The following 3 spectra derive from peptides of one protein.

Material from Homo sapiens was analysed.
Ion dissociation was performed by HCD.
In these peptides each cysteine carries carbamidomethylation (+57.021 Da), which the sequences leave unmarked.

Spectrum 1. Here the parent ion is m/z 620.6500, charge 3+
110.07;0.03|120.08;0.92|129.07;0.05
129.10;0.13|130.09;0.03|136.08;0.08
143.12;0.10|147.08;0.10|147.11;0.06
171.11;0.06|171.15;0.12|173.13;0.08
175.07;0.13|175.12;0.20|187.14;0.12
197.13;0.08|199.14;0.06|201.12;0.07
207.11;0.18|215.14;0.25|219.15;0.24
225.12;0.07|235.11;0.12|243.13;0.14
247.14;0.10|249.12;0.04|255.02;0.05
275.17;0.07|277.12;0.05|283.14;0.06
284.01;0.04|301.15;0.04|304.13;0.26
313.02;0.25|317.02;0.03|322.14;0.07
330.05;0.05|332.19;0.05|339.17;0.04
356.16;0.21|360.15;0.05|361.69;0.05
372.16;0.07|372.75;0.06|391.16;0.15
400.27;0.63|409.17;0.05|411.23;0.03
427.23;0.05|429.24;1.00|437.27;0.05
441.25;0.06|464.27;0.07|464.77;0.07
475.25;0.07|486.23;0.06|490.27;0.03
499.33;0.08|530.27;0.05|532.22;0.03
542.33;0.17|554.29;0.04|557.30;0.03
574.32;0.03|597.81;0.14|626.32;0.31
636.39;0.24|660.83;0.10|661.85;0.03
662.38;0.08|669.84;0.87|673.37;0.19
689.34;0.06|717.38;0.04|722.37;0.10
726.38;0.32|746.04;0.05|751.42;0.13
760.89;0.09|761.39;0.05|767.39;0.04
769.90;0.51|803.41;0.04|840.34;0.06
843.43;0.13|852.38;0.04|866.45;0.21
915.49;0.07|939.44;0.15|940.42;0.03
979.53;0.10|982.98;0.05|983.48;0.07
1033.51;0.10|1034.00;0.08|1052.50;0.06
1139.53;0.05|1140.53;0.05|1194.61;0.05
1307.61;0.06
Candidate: SSFSLSGSQIDDHVPKR
Match probability: 90%
Alternatives: -
Fragment ions:
m/z 175.12: y1 +R
m/z 400.27: y3 +PK
m/z 499.33: y4 +V
m/z 636.39: y5 +H
m/z 751.42: y6 +D
m/z 866.45: y7 +D
m/z 979.53: y8 +I
m/z 490.27: y8(2+)
m/z 554.29: y9(2+) +Q
m/z 1194.61: y10 +S
m/z 597.81: y10(2+)
m/z 626.32: y11(2+) +G
m/z 669.84: y12(2+) +S
m/z 726.38: y13(2+) +L
m/z 769.90: y14(2+) +S
m/z 175.07: b2 +SS
m/z 322.14: b3 +F
m/z 409.17: b4 +S
m/z 660.83: y12-18(2+)
m/z 717.38: y13-18(2+)
m/z 760.89: y14-18(2+)
m/z 761.39: y14-17(2+)
m/z 304.13: b3-18
m/z 391.16: b4-18
m/z 147.08: a2
m/z 173.13: internal SL-28
m/z 197.13: internal VP
m/z 201.12: internal SL
m/z 207.11: internal SF-28
m/z 235.11: internal SF
m/z 360.15: internal SGSQ
m/z 110.07: Imm-H
m/z 120.08: Imm-F

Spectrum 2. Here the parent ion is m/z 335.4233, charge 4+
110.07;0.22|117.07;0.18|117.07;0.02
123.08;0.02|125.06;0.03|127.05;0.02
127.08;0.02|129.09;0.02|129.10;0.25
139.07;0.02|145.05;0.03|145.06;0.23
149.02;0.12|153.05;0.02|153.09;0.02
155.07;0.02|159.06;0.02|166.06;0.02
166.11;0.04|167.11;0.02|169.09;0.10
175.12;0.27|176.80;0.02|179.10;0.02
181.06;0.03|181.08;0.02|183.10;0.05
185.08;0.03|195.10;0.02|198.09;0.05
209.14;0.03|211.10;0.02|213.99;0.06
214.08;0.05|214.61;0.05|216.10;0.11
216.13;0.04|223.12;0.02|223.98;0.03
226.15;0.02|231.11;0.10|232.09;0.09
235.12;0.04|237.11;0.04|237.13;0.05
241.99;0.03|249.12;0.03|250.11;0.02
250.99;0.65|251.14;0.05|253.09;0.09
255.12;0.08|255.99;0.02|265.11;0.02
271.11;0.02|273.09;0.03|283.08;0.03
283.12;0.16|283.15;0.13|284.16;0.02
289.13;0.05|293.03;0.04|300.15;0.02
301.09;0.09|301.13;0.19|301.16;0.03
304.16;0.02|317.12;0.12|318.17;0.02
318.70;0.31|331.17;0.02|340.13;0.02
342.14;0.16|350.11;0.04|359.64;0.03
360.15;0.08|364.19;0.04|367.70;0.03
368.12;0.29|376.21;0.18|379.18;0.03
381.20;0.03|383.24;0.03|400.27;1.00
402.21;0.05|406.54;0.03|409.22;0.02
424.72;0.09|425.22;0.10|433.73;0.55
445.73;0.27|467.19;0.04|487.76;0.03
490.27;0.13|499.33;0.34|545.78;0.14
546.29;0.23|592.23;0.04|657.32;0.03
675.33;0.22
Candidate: SGSQIDDHVPKR
Match probability: 99%
Alternatives: -
Fragment ions:
m/z 175.12: y1 +R
m/z 400.27: y3 +PK
m/z 499.33: y4 +V
m/z 318.70: y5(2+) +H
m/z 376.21: y6(2+) +D
m/z 251.14: y6(3+)
m/z 433.73: y7(2+) +D
m/z 490.27: y8(2+) +I
m/z 145.06: b2 +SG
m/z 232.09: b3 +S
m/z 360.15: b4 +Q
m/z 383.24: y3-17
m/z 367.70: y6-17(2+)
m/z 424.72: y7-18(2+)
m/z 545.78: y9-17(2+)
m/z 127.05: b2-18
m/z 214.08: b3-18
m/z 342.14: b4-18
m/z 117.07: a2
m/z 198.09: internal SQ-18
m/z 209.14: internal HV-28
m/z 216.10: internal SQ
m/z 226.15: internal PK
m/z 237.13: internal HV
m/z 253.09: internal DH
m/z 368.12: internal DDH
m/z 467.19: internal DDHV
m/z 110.07: Imm-H

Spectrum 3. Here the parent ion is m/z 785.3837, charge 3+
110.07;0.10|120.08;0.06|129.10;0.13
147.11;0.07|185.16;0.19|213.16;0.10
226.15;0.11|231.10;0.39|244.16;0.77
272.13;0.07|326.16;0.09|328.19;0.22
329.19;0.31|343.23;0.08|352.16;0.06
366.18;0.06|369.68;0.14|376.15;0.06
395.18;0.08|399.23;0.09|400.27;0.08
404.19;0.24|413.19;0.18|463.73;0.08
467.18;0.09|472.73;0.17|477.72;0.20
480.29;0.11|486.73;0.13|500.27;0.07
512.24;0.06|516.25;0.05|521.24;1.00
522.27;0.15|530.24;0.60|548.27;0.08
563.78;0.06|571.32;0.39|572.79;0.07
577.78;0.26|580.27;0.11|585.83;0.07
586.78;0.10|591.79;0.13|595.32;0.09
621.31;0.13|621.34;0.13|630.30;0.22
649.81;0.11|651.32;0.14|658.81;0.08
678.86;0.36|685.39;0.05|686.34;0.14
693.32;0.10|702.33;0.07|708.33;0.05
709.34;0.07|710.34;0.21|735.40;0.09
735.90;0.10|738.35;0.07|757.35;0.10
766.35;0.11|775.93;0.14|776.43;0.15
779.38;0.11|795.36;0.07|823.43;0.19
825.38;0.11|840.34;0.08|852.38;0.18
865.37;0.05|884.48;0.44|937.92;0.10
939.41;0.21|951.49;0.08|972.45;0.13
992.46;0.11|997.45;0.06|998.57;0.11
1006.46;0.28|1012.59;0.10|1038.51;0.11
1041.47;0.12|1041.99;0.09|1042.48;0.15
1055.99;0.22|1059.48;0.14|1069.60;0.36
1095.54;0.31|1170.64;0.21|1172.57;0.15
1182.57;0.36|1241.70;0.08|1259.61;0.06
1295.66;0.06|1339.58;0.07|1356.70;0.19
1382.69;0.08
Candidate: RDLHESSFSLSGSQIDDHVPK
Match probability: 99%
Alternatives: -
Fragment ions:
m/z 147.11: y1 +K
m/z 244.16: y2 +P
m/z 343.23: y3 +V
m/z 480.29: y4 +H
m/z 595.32: y5 +D
m/z 710.34: y6 +D
m/z 823.43: y7 +I
m/z 951.49: y8 +Q
m/z 1038.51: y9 +S
m/z 1095.54: y10 +G
m/z 548.27: y10(2+)
m/z 1182.57: y11 +S
m/z 591.79: y11(2+)
m/z 1295.66: y12 +L
m/z 1382.69: y13 +S
m/z 1041.99: y19(2+)
m/z 272.13: b2 +RD
m/z 522.27: b4 +LH
m/z 651.32: b5 +E
m/z 326.16: b5(2+)
m/z 738.35: b6 +S
m/z 369.68: b6(2+)
m/z 825.38: b7 +S
m/z 413.19: b7(2+)
m/z 972.45: b8 +F
m/z 486.73: b8(2+)
m/z 1059.48: b9 +S
m/z 530.24: b9(2+)
m/z 1172.57: b10 +L
m/z 586.78: b10(2+)
m/z 1259.61: b11 +S
m/z 630.30: b11(2+)
m/z 658.81: b12(2+) +G
m/z 702.33: b13(2+) +S
m/z 937.92: b17(2+)
m/z 1006.46: b18(2+) +H
m/z 1055.99: b19(2+) +V
m/z 129.10: y1-18
m/z 226.15: y2-18
m/z 693.32: y6-17
m/z 404.19: b7-18(2+)
m/z 477.72: b8-18(2+)
m/z 1041.47: b9-18
m/z 521.24: b9-18(2+)
m/z 577.78: b10-18(2+)
m/z 649.81: b12-18(2+)
m/z 757.35: b14-18(2+)
m/z 997.45: b18-18(2+)
m/z 779.38: precursor-18(3+)
m/z 352.16: internal DHV
m/z 366.18: internal DLH
m/z 467.18: internal DDHV
m/z 110.07: Imm-H
m/z 120.08: Imm-F
m/z 1042.48: b9-18+i

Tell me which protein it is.
Dihydropyrimidinase-related protein 5 (DPYSL5, Q9BPU6).

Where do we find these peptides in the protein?
RDLHESSFSLSGSQIDDHVPK (526-546), SSFSLSGSQIDDHVPKR (531-547), SGSQIDDHVPKR (536-547).

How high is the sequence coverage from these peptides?
4% of the protein: 22 of 564 residues.